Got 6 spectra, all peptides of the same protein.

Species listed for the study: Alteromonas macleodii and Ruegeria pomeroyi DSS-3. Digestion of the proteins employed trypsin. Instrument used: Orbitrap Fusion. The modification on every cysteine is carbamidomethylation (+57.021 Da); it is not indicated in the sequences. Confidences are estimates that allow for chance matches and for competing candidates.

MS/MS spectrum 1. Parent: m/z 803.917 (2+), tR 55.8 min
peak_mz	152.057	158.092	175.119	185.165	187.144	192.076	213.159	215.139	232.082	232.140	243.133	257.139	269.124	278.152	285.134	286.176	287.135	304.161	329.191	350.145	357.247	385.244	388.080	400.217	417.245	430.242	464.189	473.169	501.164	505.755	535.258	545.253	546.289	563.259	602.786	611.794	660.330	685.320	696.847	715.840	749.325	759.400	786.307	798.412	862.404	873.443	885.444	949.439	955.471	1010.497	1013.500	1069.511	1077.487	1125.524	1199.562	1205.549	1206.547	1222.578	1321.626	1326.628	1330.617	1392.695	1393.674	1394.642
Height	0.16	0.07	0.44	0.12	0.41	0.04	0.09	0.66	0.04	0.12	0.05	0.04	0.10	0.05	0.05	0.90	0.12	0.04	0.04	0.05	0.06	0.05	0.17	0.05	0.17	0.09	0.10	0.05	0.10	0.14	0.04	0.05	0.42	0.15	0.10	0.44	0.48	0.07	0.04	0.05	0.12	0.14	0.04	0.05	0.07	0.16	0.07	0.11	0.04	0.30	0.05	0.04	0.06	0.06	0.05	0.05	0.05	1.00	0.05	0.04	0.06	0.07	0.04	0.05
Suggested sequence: TIAVPDHNVPTTEGR 90%
Peak assignments:
m/z 158.092: y1-NH3+
m/z 175.119: y1+
m/z 187.144: a2+
m/z 215.139: b2+
m/z 232.140: y2+
m/z 286.176: b3+
m/z 350.145: int(PDH)
m/z 357.247: a4+
m/z 385.244: b4+
m/z 464.189: int(PDHN)
m/z 505.755: y9++
m/z 563.259: int(PDHNV)
m/z 602.786: y11-H2O++
m/z 611.794: y11++
m/z 660.330: y6+
m/z 696.847: y13++
m/z 759.400: y7+
m/z 873.443: y8+
m/z 1010.497: y9+
m/z 1125.524: y10+
m/z 1205.549: y11-NH3+
m/z 1222.578: y11+
m/z 1392.695: y13+
Probably mixed in: LVSTEQSLGM[+15.9949]DTGPR/2 at m/z 803.89, with b2+ 213.159, y3+ 329.191, y4+ 430.242, y7+ 749.325, y8+ 862.404, y9+ 949.439, y11+ 1206.547

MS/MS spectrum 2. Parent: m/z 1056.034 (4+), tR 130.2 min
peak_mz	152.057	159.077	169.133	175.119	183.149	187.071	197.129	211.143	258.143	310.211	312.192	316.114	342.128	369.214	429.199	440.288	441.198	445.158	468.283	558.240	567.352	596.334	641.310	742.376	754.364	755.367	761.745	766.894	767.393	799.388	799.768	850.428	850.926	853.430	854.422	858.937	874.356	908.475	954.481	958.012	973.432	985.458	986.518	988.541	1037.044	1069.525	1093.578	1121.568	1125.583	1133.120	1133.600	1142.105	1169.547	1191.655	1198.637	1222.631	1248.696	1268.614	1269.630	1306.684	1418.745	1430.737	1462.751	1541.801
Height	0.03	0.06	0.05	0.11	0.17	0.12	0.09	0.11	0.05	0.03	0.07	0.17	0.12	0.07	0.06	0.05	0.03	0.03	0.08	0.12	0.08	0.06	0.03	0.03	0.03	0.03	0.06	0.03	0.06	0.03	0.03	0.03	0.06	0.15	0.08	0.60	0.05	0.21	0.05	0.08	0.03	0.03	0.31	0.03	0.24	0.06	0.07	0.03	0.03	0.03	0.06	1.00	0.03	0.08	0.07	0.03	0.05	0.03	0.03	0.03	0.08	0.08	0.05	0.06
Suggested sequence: GEEIEPVVTWGTSPEDVLPITGVVPSPEDFTGGKVEAARR 99%
Peak assignments:
m/z 159.077: a2+
m/z 169.133: int(PV-CO)
m/z 175.119: y1+
m/z 183.149: int(LP-CO)
m/z 187.071: b2+
m/z 197.129: int(PV)
m/z 211.143: int(LP)
m/z 258.143: int(TGV)
m/z 310.211: int(VLP)
m/z 312.192: int(PIT)
m/z 316.114: b3+
m/z 342.128: int(PED)
m/z 369.214: int(PITG)
m/z 429.199: b4+
m/z 441.198: int(PEDV)
m/z 468.283: int(PITGV)
m/z 558.240: b5+
m/z 567.352: int(PITGVV)
m/z 596.334: y11++
m/z 754.364: b7+
m/z 761.745: y22+++
m/z 766.894: y14++
m/z 850.428: y16-NH3++
m/z 850.926: y16-NH3++ 13C
m/z 853.430: b8+
m/z 858.937: y16++
m/z 908.475: y17++
m/z 954.481: b9+
m/z 958.012: y18++
m/z 986.518: y19++
m/z 1037.044: y20++
m/z 1093.578: y21++
m/z 1133.600: y22-NH3++
m/z 1142.105: y22++
m/z 1191.655: y11+
m/z 1198.637: y23++
m/z 1306.684: y12+
m/z 1418.745: y27++

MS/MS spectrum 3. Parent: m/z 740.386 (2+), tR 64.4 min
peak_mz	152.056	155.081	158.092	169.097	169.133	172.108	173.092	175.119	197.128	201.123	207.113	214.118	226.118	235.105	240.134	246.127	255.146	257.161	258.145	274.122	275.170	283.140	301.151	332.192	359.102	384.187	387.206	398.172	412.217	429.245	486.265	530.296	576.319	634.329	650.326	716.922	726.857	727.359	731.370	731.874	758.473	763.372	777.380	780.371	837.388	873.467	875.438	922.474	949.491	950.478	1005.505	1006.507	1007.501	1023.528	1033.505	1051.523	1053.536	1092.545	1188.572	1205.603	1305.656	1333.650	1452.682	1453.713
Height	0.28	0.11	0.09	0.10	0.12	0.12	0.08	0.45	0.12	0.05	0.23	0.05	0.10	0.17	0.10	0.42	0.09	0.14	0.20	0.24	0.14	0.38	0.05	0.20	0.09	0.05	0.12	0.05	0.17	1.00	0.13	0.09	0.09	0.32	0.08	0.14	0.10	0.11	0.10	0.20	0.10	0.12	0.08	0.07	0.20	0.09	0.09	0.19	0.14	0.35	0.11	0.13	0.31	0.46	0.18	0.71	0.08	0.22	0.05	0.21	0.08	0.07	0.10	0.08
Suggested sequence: RSIEYMGLTPGQK 99%
Peak assignments:
m/z 257.161: y2-H2O+
m/z 258.145: y2-NH3+
m/z 275.170: y2+
m/z 283.140: int(PGQ)
m/z 332.192: y3+
m/z 384.187: int(TPGQ)
m/z 412.217: y4-NH3+
m/z 429.245: y4+
m/z 486.265: b4+
m/z 530.296: y5+
m/z 731.370: parent-H2O++
m/z 731.874: parent-NH3++
m/z 780.371: b6+
m/z 837.388: b7+
m/z 922.474: a8+
m/z 950.478: b8+
m/z 1023.528: a9+
m/z 1033.505: b9-H2O+
m/z 1051.523: b9+
m/z 1188.572: b11-NH3+
m/z 1205.603: b11+
m/z 1305.656: y12-H2O+
m/z 1333.650: b12+
Probably mixed in: CLLSNKEPFSQR/2 at m/z 739.87, with y1+ 175.119, b2+ 274.122, b3+ 387.206, y5+ 634.329, y6+ 763.372, y8+ 1005.505, y9+ 1092.545

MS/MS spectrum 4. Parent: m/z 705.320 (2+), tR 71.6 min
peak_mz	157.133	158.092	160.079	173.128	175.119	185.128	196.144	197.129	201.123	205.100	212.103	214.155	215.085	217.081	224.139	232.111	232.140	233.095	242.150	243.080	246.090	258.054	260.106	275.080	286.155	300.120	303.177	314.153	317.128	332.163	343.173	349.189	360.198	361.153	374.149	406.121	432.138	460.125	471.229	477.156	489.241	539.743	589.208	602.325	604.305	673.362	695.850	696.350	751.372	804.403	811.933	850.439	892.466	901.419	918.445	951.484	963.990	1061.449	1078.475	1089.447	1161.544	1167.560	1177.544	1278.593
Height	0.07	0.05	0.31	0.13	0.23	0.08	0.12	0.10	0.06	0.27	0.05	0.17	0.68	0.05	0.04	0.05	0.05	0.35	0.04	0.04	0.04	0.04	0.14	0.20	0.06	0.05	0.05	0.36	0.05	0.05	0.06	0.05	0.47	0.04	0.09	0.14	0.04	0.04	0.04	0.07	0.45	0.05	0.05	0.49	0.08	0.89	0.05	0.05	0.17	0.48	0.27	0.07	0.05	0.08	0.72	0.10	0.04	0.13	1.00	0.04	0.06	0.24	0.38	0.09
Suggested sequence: MTVCNMAIEGGAR 99%
Peak assignments:
m/z 157.133: int(AI-CO)
m/z 158.092: y1-NH3+
m/z 173.128: int(TV-CO)
m/z 175.119: y1+
m/z 185.128: int(AI)
m/z 201.123: int(TV)
m/z 205.100: a2+
m/z 215.085: b2-H2O+
m/z 232.111: int(VC-CO)
m/z 233.095: b2+
m/z 246.090: int(NM)
m/z 260.106: int(VC)
m/z 275.080: int(CN)
m/z 303.177: y3+
m/z 314.153: b3-H2O+
m/z 317.128: int(NMA)
m/z 332.163: b3+
m/z 343.173: y4-NH3+
m/z 360.198: y4+
m/z 361.153: int(TVC)
m/z 374.149: int(VCN)
m/z 406.121: int(CNM)
m/z 471.229: y5-H2O+
m/z 477.156: int(CNMA)
m/z 489.241: y5+
m/z 539.743: y10++
m/z 589.208: b5-NH3+
m/z 602.325: y6+
m/z 673.362: y7+
m/z 804.403: y8+
m/z 901.419: y9-NH3+
m/z 918.445: y9+
m/z 1061.449: y10-NH3+
m/z 1078.475: y10+
m/z 1089.447: b10-H2O+
m/z 1177.544: y11+
m/z 1278.593: y12+

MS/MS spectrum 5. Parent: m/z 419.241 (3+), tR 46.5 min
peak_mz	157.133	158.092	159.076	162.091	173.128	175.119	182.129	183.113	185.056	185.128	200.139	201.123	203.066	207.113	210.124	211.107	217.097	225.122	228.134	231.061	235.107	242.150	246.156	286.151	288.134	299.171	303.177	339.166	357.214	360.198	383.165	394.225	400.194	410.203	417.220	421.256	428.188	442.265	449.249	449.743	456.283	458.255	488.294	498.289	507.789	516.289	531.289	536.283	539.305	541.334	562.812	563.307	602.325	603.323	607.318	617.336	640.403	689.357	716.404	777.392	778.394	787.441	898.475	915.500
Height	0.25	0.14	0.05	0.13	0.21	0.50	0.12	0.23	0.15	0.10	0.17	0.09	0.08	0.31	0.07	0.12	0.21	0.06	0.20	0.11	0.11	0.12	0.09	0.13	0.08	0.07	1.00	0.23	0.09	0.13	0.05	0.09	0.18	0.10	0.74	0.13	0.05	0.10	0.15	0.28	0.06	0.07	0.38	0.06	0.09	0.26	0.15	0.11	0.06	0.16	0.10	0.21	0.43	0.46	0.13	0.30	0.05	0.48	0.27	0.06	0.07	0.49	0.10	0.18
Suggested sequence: IQVQALDKNAR 99%
Peak assignments:
m/z 158.092: y1-NH3+
m/z 175.119: y1+
m/z 225.122: b2-NH3+
m/z 242.150: b2+
m/z 246.156: y2+
m/z 299.171: int(VQA)
m/z 357.214: int(LDK)
m/z 360.198: y3+
m/z 394.225: y7++
m/z 449.249: y8-H2O++
m/z 449.743: y8-NH3++
m/z 458.255: y8++
m/z 488.294: y4+
m/z 507.789: y9++
m/z 562.812: y10-H2O++
m/z 563.307: y10-NH3++
m/z 603.323: y5+
m/z 716.404: y6+
m/z 787.441: y7+
m/z 898.475: y8-NH3+
m/z 915.500: y8+
Probably mixed in: AIKEVVTVNGAR/3 at m/z 419.58, with b2+ 185.128, y3+ 303.177, y4+ 417.220, b4+ 442.265, y5+ 516.289, b5+ 541.334, y6+ 617.336, b6+ 640.403

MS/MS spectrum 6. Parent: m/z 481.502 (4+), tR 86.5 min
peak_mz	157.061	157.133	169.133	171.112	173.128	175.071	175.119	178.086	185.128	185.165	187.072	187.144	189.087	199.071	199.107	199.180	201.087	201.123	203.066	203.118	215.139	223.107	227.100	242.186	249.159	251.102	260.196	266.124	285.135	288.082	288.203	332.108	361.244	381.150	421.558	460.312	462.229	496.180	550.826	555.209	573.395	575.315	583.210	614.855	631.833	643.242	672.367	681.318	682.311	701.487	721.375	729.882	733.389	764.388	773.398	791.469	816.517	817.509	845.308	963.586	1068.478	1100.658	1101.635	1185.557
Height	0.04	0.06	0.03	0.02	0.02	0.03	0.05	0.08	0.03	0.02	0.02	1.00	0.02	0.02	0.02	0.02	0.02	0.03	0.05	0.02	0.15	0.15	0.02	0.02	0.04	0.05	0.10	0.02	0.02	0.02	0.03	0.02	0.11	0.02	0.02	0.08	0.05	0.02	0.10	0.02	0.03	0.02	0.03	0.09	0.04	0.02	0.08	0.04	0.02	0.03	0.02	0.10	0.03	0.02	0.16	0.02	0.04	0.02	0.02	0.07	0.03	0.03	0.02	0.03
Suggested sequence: TLYSDDGAHFDKIVTLK 99%
Peak assignments:
m/z 173.128: int(VT-CO)
m/z 175.071: int(SD-CO)
m/z 187.144: a2+
m/z 201.123: int(VT)
m/z 203.066: int(SD)
m/z 215.139: b2+
m/z 223.107: int(YS-CO)
m/z 242.186: y2-H2O+
m/z 251.102: int(YS)
m/z 260.196: y2+
m/z 266.124: int(GAH)
m/z 285.135: int(HF)
m/z 288.082: int(DDG)
m/z 361.244: y3+
m/z 381.150: int(DGAH)
m/z 460.312: y4+
m/z 550.826: y9++
m/z 573.395: y5+
m/z 614.855: y11++
m/z 672.367: y12++
m/z 701.487: y6+
m/z 721.375: y13-NH3++
m/z 729.882: y13++
m/z 764.388: y14-H2O++
m/z 773.398: y14++
m/z 816.517: y7+
m/z 963.586: y8+

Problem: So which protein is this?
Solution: 3-isopropylmalate dehydratase large subunit (leuC, Q5LX06, Ruegeria pomeroyi).

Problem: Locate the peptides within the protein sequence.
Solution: TIAVPDHNVPTTEGR (58-72), IQVQALDKNAR (84-94), MTVCNMAIEGGAR (220-232), TLYSDDGAHFDKIVTLK (267-283), GEEIEPVVTWGTSPEDVLPITGVVPSPEDFTGGKVEAARR (284-323), RSIEYMGLTPGQK (323-335).

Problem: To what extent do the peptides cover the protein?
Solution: They account for 108 of the protein's 468 residues (23%).